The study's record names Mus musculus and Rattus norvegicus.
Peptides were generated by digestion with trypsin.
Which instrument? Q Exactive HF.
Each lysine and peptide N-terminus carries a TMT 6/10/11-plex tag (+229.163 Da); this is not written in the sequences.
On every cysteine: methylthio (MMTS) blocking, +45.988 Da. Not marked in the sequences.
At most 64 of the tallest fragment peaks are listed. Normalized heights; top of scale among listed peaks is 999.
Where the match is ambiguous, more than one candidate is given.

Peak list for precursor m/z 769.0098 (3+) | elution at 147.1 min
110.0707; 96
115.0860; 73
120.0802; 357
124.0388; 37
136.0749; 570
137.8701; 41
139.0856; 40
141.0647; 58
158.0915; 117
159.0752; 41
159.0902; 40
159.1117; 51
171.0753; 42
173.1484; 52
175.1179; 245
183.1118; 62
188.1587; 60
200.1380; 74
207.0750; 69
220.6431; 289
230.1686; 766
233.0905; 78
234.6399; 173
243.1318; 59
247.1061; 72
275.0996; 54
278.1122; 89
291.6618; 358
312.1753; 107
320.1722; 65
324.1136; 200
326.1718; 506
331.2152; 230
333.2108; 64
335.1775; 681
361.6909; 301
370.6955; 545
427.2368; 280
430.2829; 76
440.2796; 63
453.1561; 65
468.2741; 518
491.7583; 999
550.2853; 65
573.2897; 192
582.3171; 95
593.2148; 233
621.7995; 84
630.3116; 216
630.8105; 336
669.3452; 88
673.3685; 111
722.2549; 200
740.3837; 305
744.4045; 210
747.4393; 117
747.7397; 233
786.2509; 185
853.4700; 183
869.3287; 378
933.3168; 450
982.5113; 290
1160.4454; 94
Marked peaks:
175.1179 y1 +R
324.1136 y2 +C
453.1561 y3 +E
786.2509 y6 +EGM[+15.9949]
933.3168 y7 +F
1160.4454 y9 +NI
331.2152 b1 +T
468.2741 b2 +H
234.6399 b2(2+)
582.3171 b3 +N
291.6618 b3(2+)
669.3452 b4 +S
335.1775 b4(2+)
740.3837 b5 +A
370.6955 b5(2+)
853.4700 b6 +L
427.2368 b6(2+)
982.5113 b7 +E
491.7583 b7(2+)
573.2897 b8(2+) +Y
630.3116 b9(2+) +N
158.0915 y1-NH3
593.2148 y5-CH4SO
722.2549 y6-CH4SO
869.3287 y7-CH4SO
326.1718 b4-H2O(2+)
361.6909 b5-H2O(2+)
621.7995 b9-NH3(2+)
440.2796 a2
141.0647 SA-H2O internal
159.0752 SA internal
243.1318 LE internal
278.1122 YN internal
110.0707 H immonium
120.0802 F immonium
136.0749 Y immonium
230.1686 intact tag
Sequence: THNSALEYNIFEGM[+15.9949]ECR, high
Modified residues: oxidation on M14
Chemical formula: C94[13C]4H150N25[15N]O32S3
Monoisotopic mass: 2304.0176 Da
Precursor error: -4.4 ppm
Matched intensity: 80%
Bonds covered: 14 of 16
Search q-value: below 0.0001
Residues the ladder does not order: E12-M14